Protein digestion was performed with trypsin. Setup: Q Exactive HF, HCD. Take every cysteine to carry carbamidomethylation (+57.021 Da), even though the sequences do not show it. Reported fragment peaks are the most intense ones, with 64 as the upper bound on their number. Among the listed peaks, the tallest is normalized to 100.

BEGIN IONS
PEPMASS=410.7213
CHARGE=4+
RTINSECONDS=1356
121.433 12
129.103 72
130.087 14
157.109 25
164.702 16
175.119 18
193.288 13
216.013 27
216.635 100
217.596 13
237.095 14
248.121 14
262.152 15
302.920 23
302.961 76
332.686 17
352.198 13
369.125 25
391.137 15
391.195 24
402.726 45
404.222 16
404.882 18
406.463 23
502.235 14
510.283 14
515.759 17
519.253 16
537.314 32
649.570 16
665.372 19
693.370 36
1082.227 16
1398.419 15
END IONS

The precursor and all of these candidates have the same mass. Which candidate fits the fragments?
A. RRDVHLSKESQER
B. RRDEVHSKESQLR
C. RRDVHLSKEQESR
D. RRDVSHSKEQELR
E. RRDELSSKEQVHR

Chosen: C (RRDVHLSKEQESR).

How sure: confident
Fragment matches:
175.12 y1
262.15 y2
391.20 y3
519.25 y4
404.88 y10^3+
157.11 b2^2+
332.69 b5^2+
510.28 b4-NH3
406.46 p-NH3^4+